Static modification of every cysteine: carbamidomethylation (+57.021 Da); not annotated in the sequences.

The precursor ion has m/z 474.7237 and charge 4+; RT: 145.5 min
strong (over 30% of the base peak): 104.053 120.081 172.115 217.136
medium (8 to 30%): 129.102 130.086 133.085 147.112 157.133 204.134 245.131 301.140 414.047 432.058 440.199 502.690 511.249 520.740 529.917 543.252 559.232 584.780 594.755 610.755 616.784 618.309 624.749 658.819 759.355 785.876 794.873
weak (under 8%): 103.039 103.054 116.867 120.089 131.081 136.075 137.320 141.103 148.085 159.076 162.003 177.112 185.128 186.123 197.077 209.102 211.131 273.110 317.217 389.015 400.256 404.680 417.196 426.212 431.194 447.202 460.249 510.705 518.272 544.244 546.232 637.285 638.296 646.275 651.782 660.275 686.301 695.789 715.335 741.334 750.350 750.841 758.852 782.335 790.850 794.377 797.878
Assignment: MLASNFFAQAEALM[Oxidation]LGK with a calcium ion in place of two protons (+37.947 Da); the site is not settled (0.40)
Measured neutral mass: 1894.866 Da
Fragment annotation: 104.053 (M immonium), 120.081 (F immonium), 129.102 (y_1-H2O), 130.086 (y_1-NH3), 147.112 (y_1), 186.123 (y_2-H2O), 204.134 (y_2), 217.136 (a_2), 245.131 (b_2), 317.217 (y_3), 400.256 (y_4-CH4SO), 511.249 (y_10-CH4SO++), 543.252 (y_10++), 616.784 (y_11++), 758.852 (y_14-CH4SO++), 759.355 (y_14-CH4SO++ isotope), 782.335 (y_14-NH3++), 790.850 (y_14++)

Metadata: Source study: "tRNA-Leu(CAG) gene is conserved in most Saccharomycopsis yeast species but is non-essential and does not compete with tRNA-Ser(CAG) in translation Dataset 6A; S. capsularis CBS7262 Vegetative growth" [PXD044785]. The sample derives from Saccharomycopsis capsularis. Sample details: strain: CBS7262; material: cells; time: vegetative growth, 3 days; medium: YPD agar. Peptides were generated by digestion with trypsin. Note that the data were acquired on Q Exactive with HCD fragmentation.